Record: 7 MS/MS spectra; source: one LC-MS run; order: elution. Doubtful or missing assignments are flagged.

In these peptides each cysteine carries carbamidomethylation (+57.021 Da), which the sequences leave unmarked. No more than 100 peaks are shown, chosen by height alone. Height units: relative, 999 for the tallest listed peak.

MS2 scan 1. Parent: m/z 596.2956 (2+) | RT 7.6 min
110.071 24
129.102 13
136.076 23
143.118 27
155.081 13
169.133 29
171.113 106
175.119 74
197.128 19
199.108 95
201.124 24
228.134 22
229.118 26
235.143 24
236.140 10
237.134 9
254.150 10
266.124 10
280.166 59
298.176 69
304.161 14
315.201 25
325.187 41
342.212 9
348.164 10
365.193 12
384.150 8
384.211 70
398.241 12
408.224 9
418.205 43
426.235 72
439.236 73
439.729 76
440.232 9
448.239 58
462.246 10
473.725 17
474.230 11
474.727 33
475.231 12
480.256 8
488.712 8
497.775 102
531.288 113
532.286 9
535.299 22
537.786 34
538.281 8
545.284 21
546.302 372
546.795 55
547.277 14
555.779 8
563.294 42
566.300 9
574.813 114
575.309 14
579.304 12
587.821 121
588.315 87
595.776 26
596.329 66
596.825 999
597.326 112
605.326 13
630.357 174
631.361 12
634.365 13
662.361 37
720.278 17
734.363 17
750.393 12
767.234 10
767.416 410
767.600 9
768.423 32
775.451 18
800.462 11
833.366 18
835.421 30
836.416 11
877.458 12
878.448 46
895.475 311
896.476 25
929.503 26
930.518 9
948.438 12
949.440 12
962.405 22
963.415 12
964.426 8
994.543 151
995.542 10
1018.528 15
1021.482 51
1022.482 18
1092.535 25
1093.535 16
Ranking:
  VAGETETEISR (fairly high, 90%)
Modifications: none | Molecular formula: C48H82N14O21 | Backbone bonds with an ion: 6 of 10 | Stretches of unproven order: V1-A2, T7-S10
Ions assigned: 143.118 a2 | 171.113 b2 | 175.119 y1 | 228.134 b3 | 473.725 y8-H2O++ | 474.230 y8-H2O++ iso1 | 605.326 y5 | 734.363 y6 | 835.421 y7 | 1021.482 y9 | 1022.482 y9 iso1

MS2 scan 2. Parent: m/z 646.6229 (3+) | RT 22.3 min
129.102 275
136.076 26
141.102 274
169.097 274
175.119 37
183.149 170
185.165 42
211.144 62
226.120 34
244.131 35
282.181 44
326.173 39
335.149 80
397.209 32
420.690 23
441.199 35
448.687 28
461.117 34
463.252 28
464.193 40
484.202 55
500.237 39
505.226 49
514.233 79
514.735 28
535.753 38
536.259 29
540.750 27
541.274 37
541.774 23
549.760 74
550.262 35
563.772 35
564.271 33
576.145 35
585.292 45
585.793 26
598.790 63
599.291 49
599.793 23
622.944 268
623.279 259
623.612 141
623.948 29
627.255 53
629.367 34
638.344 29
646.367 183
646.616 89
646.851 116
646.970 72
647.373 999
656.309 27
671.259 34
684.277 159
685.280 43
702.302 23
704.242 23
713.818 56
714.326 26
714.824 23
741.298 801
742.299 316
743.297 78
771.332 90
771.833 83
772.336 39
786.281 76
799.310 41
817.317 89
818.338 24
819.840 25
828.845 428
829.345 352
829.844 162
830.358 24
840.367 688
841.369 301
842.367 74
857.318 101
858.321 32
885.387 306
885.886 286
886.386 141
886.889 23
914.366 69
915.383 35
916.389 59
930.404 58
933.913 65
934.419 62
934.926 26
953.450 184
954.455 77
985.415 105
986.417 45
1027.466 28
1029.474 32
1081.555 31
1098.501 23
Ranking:
  APIDDDDDKIVGGYECR (high, 99%)
Modifications: only the fixed ones | Molecular formula: C80H124N22O32S | Backbone bonds with an ion: 16 of 16 | Stretches of unproven order: none
Ions assigned: 136.076 imm(Y) | 141.102 a2 | 169.097 b2 | 175.119 y1 | 183.149 internal PI-CO | 211.144 internal PI | 244.131 internal DK | 282.181 b3 | 326.173 internal PID | 335.149 y2 | 397.209 b4 | 420.690 y7++ | 441.199 internal PIDD | 461.117 internal DDDD | 464.193 y3 | 484.202 b9-H2O++ | 540.750 b10-H2O++ | 541.274 y9++ | 541.774 y9++ iso1 | 549.760 b10++ | 550.262 b10++ iso1 | 598.790 y10++ | 599.291 y10++ iso1 | 599.793 y10++ iso2 | 622.944 y16+++ | 623.279 y16+++ iso1 | 623.612 y16+++ iso2 | 623.948 y16+++ iso3 | 627.255 b6 | 656.309 b13++ | 684.277 y5 | 685.280 y5 iso1 | 713.818 y12++ | 714.326 y12++ iso1 | 714.824 y12++ iso2 | 741.298 y6 | 742.299 y6 iso1 | 743.297 y6 iso2 | 771.332 y13++ | 771.833 y13++ iso1 | 772.336 y13++ iso2 | 819.840 y14-H2O++ | 828.845 y14++ | 829.345 y14++ iso1 | 829.844 y14++ iso2 | 840.367 y7 | 841.369 y7 iso1 | 842.367 y7 iso2 | 857.318 b8 | 858.321 b8 iso1 | 885.387 y15++ | 885.886 y15++ iso1 | 886.386 y15++ iso2 | 886.889 y15++ iso3 | 933.913 y16++ | 934.419 y16++ iso1 | 934.926 y16++ iso2 | 953.450 y8 | 954.455 y8 iso1 | 985.415 b9 | 986.417 b9 iso1 | 1081.555 y9 | 1098.501 b10

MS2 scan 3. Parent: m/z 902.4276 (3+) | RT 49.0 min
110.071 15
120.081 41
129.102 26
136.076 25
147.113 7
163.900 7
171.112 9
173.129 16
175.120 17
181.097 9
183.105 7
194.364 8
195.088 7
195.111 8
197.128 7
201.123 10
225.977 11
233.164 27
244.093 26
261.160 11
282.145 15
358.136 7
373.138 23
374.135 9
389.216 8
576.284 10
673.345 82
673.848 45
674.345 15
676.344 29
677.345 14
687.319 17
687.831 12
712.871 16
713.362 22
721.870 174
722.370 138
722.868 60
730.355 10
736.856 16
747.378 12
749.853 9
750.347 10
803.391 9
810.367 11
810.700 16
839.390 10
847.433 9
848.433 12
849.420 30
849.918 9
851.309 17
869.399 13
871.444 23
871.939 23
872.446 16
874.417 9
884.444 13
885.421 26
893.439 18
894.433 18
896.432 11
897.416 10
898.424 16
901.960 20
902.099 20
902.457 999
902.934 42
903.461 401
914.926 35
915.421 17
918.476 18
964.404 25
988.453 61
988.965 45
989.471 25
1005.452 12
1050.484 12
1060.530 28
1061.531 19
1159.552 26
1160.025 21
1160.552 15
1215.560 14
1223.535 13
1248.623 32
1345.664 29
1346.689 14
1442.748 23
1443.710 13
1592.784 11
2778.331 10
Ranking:
  DQEFDTDIPTTPPPTTTTAPMTTAR (high, 99%)
Modifications: none | Molecular formula: C115H181N29O44S | Backbone bonds with an ion: 12 of 24 | Stretches of unproven order: D1-Q2, F4-D7, P9-T11, P20-A24
Ions assigned: 120.081 imm(F) | 175.120 y1 | 244.093 b2 | 373.138 b3 | 576.284 y11++ | 673.345 y13++ | 673.848 y13++ iso1 | 674.345 y13++ iso2 | 676.344 y6 | 677.345 y6 iso1 | 712.871 y14-H2O++ | 713.362 y14-NH3++ | 721.870 y14++ | 722.370 y14++ iso1 | 722.868 y14++ iso2 | 730.355 y7-NH3 | 747.378 y7 | 848.433 y8 | 851.309 b7 | 871.444 y17++ | 871.939 y17++ iso1 | 872.446 y17++ iso2 | 896.432 prec-H2O+++ | 964.404 b8 | 1248.623 y12 | 1345.664 y13 | 1442.748 y14

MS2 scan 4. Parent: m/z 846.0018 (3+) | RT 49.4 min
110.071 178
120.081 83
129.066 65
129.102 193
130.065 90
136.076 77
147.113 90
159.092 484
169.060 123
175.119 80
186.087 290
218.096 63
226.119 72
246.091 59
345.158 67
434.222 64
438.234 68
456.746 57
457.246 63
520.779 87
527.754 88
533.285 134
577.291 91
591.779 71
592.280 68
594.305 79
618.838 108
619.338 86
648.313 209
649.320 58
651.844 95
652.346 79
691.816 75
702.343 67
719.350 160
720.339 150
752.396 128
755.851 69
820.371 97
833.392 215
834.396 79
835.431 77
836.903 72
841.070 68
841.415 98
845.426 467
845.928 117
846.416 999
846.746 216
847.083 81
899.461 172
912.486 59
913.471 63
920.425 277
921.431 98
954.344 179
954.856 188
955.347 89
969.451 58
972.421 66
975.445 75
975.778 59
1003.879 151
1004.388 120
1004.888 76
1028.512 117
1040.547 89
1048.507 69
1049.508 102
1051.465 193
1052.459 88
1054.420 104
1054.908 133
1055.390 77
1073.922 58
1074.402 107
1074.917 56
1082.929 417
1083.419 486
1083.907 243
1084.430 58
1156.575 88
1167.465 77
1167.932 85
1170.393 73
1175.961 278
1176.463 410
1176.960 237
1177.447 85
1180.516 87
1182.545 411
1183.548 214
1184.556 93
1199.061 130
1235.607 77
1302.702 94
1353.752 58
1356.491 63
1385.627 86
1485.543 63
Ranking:
  GQWGTVCDDEWEMSNADVVCR + a sodium ion in place of a proton (+21.982 Da) (site open) (fairly high, 90%)
Ions assigned: 159.092 imm(W) | 169.060 b2-NH3 | 175.119 y1 | 186.087 b2 | 345.158 internal WGT | 434.222 y3 | 533.285 y4 | 648.313 y5 | 649.320 y5 iso1 | 719.350 y6 | 833.392 y7 | 834.396 y7 iso1 | 920.425 y8 | 921.431 y8 iso1 | 954.344 y15++ | 1003.879 y16++ | 1004.388 y16++ iso1 | 1004.888 y16++ iso2 | 1051.465 y9 | 1073.922 y18-H2O++ | 1074.402 y18-NH3++ | 1082.929 y18++ | 1175.961 y19++ | 1176.463 y19++ iso1 | 1176.960 y19++ iso2 | 1180.516 y10 | 1356.491 b11 | 1485.543 b12

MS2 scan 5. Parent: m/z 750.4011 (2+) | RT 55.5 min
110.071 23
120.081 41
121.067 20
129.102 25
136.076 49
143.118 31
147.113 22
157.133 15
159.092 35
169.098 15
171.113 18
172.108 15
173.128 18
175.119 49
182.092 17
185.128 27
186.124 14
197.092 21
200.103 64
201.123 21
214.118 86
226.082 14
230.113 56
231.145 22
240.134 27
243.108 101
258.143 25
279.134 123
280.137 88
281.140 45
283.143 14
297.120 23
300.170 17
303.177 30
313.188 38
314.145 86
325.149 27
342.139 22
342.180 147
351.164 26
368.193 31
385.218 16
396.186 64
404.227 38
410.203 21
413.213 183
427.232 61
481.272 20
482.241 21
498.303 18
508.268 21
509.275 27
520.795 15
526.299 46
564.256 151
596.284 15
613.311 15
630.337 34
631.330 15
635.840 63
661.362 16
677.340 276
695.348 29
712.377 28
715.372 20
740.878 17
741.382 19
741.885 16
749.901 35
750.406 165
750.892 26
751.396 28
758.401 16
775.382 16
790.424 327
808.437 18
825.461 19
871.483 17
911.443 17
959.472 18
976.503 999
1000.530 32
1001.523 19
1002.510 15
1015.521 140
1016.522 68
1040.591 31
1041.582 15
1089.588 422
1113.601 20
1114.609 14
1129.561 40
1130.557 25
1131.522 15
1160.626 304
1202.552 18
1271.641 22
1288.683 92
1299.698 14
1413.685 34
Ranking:
  QAWIELQPMGVAR isolated at M+1 (medium, 70%)
  anything else (very low, 30%)
Ions assigned: 159.092 imm(W) | 172.108 a2 | 175.119 y1 | 182.092 b2-H2O | 200.103 b2 | 385.218 y4-NH3 | 482.241 b4-NH3 | 613.311 y6-NH3 | 630.337 y6 | 677.340 y12-NH3++ | 740.878 prec-H2O++ | 741.382 b6 | 758.401 y7 | 871.483 y8 | 1000.530 y9 | 1113.601 y10 | 1114.609 y10 iso1 | 1299.698 y11

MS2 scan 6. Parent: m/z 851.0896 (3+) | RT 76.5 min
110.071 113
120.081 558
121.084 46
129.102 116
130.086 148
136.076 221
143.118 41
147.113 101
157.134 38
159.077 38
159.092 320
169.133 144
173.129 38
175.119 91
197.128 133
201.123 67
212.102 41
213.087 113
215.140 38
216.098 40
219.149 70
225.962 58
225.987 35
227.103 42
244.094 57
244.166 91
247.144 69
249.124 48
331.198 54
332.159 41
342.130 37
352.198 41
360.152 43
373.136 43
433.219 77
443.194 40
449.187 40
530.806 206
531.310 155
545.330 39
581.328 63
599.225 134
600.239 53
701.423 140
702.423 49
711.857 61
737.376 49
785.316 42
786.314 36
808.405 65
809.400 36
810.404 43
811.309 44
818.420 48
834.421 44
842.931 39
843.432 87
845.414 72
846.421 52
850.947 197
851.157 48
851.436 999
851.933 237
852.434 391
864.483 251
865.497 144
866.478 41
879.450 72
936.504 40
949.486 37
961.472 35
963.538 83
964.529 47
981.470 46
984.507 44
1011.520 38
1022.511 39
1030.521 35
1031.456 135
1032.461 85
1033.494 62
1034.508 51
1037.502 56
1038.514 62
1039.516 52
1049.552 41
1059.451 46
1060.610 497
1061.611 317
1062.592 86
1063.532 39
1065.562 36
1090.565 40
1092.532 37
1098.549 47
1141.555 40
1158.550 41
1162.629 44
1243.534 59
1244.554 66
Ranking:
  FVWPEDAGEPDFTPVYGVTLSPK (high, 99%)
Modifications: none | Molecular formula: C121H171N25O36 | Backbone bonds with an ion: 13 of 22 | Stretches of unproven order: F1-V2, P4-E9, P10-D11, G17-V18, T19-L20
Ions assigned: 120.081 imm(F) | 121.084 imm(F) iso1 | 129.102 y1-H2O | 130.086 y1-NH3 | 136.076 imm(Y) | 147.113 y1 | 159.092 imm(W) | 169.133 internal PV-CO | 173.129 internal VT-CO | 197.128 internal PV | 201.123 internal VT | 213.087 internal PD | 215.140 internal TL | 219.149 a2 | 227.103 internal PE | 244.094 internal DAG | 244.166 y2 | 247.144 b2 | 249.124 internal FT | 331.198 y3 | 342.130 internal PED | 373.136 internal EDAG | 433.219 b3 | 530.806 y10++ | 531.310 y10++ iso1 | 545.330 y5 | 581.328 y11++ | 701.423 y7 | 702.423 y7 iso1 | 845.414 prec-NH3+++ | 864.483 y8 | 963.538 y9 | 1031.456 b9 | 1032.461 b9 iso1 | 1060.610 y10 | 1061.611 y10 iso1 | 1243.534 b11

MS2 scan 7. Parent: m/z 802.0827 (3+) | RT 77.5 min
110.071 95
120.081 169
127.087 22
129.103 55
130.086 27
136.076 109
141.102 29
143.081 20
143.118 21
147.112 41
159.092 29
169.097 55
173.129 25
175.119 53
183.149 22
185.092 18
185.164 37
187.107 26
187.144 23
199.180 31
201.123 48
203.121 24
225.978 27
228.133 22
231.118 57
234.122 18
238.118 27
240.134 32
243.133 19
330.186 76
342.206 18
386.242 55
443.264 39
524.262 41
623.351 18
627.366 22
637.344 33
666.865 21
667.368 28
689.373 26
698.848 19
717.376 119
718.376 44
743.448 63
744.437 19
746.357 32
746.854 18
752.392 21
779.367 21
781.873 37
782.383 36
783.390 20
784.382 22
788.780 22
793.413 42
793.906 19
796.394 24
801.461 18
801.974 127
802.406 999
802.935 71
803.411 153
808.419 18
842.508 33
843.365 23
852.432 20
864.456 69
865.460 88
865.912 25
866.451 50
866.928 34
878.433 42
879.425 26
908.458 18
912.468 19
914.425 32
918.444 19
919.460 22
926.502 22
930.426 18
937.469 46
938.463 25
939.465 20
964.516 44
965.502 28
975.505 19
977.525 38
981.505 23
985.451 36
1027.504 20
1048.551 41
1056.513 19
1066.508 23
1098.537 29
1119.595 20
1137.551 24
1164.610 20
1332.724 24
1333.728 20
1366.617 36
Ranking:
  VMVIPSLSEEEAAALFPN(deam)GVTTK (fairly high, 95%)
Modifications: deamidation on N18 | Molecular formula: C107H174N24O36S | Backbone bonds with an ion: 10 of 22 | Stretches of unproven order: V1-M2, P5-S6, L7-A12, P17-T22
Ions assigned: 120.081 imm(F) | 129.103 y1-H2O | 130.086 y1-NH3 | 147.112 y1 | 203.121 a2 | 231.118 b2 | 330.186 b3 | 443.264 b4 | 627.366 b6 | 717.376 y7 | 718.376 y7 iso1 | 796.394 prec-NH3+++ | 864.456 y8 | 977.525 y9 | 981.505 y19++ | 1048.551 y10 | 1119.595 y11

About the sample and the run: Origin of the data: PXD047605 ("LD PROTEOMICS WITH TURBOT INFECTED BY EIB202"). Organism: Scophthalmus maximus. Experimental condition: material: liver lipid droplets; time: 48 hours post-injection; treatment: PBS injection (control). Digested with trypsin. Acquisition: HCD on Q Exactive HF.